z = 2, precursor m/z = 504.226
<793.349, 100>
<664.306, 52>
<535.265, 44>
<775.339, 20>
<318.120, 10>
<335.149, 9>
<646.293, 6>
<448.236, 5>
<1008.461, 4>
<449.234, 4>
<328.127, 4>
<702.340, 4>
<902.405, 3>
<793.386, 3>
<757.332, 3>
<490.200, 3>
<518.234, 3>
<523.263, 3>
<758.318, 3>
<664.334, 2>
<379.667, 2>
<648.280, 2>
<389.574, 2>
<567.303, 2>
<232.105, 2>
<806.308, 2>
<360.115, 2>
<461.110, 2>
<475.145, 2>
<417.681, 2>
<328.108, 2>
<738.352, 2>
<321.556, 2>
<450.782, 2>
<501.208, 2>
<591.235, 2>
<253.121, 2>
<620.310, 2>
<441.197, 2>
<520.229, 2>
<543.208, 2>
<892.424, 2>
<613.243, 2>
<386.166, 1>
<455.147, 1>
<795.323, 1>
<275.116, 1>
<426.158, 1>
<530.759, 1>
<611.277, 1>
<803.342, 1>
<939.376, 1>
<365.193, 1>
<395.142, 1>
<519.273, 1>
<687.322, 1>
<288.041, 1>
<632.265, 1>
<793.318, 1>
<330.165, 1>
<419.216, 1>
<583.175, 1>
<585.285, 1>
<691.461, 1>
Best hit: DVEESIC(+57.02)R
Estimated confidence: 99%
Calculated monoisotopic mass: 1006.4390 Da
Intensity explained: 70%
Bond coverage: 6 of 7
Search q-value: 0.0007
Neutral mass: 1006.437 Da
Fragment matches:
y2+ +C(+57.02)R: 335.149
y3+ +I: 448.236
y4+ +S: 535.265
y5+ +E: 664.306
y6+ +E: 793.349
y7+ +V: 892.424
y2-NH3+: 318.120
y4-NH3+: 518.234
y5-H2O+: 646.293
y6-H2O+: 775.339
internal ESI: 330.165

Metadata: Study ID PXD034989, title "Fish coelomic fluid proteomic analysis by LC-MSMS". Proteins were proteolysed with trypsin. Data were collected on timsTOF Pro.